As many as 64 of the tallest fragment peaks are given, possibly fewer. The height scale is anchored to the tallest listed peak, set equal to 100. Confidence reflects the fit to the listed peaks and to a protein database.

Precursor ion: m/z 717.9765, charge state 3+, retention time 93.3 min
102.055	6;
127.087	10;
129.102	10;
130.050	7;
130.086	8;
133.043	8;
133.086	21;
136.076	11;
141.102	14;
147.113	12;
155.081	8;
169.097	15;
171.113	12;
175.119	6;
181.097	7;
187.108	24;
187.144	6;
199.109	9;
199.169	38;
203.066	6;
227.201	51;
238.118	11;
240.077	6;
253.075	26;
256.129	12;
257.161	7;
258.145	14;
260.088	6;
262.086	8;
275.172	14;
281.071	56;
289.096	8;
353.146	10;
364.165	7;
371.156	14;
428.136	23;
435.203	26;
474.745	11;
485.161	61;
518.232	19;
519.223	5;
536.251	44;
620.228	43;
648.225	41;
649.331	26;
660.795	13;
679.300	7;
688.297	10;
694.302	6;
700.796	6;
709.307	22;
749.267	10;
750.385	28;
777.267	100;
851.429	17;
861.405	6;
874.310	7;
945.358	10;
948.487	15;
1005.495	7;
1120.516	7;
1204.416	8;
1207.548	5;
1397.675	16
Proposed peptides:
1) C(pyrocam)HFGYEPASDGPTTLTC(cam)QK - 0.75
Identified fragments:
102.055	6 "immonium E";
127.087	10 "internal GP-CO";
129.102	10 "y1-H2O";
130.050	7 "?";
130.086	8 "y1-NH3";
133.043	8 "immonium C(cam)";
133.086	21 "?";
136.076	11 "immonium Y";
141.102	14 "internal PA-CO";
147.113	12 "y1";
155.081	8 "internal GP";
169.097	15 "internal PA";
171.113	12 "internal PT-CO";
175.119	6 "?";
181.097	7 "internal PT-H2O";
187.108	24 "?";
187.144	6 "?";
199.109	9 "internal PT";
199.169	38 "?";
203.066	6 "internal SD";
227.201	51 "?";
238.118	11 "internal PAS-H2O";
240.077	6 "?";
253.075	26 "a2";
256.129	12 "internal PAS";
257.161	7 "y2-H2O";
258.145	14 "y2-NH3";
260.088	6 "internal SDG";
262.086	8 "internal TC(cam)";
275.172	14 "y2";
281.071	56 "b2";
289.096	8 "internal C(cam)Q";
353.146	10 "?";
364.165	7 "?";
371.156	14 "internal PASD";
428.136	23 "b3";
435.203	26 "y3";
474.745	11 "y8 2+";
485.161	61 "b4";
518.232	19 "y4-H2O";
519.223	5 "y4-NH3";
536.251	44 "y4";
620.228	43 "a5";
648.225	41 "b5";
649.331	26 "y5";
660.795	13 "?";
679.300	7 "?";
688.297	10 "?";
694.302	6 "?";
700.796	6 "?";
709.307	22 "?";
749.267	10 "a6";
750.385	28 "y6";
777.267	100 "b6";
851.429	17 "y7";
861.405	6 "?";
874.310	7 "b7";
945.358	10 "b8";
948.487	15 "y8";
1005.495	7 "y9";
1120.516	7 "y10";
1204.416	8 "b11";
1207.548	5 "y11";
1397.675	16 "?"

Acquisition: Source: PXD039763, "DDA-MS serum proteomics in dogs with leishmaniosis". The material is from Canis lupus familiaris. Recorded for this sample: material: serum; extract: SCX elution 100 mM NH4HCO3. Proteins were digested with trypsin. The mass spectrometer used for acquisition was Q Exactive.